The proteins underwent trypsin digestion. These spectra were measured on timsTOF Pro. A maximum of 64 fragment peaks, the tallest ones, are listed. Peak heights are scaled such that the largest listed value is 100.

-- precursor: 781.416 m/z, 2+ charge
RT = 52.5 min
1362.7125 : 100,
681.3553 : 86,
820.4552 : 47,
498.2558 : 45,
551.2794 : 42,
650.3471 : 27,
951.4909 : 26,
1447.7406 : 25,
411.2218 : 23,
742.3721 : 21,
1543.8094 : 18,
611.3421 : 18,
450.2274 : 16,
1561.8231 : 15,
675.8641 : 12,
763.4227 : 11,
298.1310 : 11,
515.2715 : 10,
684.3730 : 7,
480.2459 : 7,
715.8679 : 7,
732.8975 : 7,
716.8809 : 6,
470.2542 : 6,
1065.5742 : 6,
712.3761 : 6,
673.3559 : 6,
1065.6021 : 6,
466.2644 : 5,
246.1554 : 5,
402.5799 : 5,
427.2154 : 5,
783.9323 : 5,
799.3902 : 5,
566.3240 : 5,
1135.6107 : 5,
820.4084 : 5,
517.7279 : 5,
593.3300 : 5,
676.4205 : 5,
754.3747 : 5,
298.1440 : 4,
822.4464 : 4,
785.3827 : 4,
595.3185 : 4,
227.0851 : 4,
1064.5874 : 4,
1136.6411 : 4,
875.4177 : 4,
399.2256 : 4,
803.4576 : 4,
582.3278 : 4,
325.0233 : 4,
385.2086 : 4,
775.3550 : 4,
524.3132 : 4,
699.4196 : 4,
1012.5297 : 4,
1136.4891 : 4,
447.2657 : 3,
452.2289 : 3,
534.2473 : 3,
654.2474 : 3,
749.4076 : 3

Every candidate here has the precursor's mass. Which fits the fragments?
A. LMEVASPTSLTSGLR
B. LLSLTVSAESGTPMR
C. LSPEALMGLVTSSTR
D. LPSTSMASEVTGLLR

C fits best.

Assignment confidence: 99%
Fragment annotation:
y4	450.2274
y5	551.2794
y6	650.3471
y7	763.4227
y8	820.4552
y9	951.4909
y10	1064.5874
y11	1135.6107
y13++	681.3553
b4	427.2154
b5	498.2558
b6	611.3421
b7	742.3721
b8	799.3902
y5-NH3	534.2473
y14-H2O++	715.8679
b5-H2O	480.2459
b6-H2O	593.3300
a4	399.2256
prec	1561.8231
internal PEAL	411.2218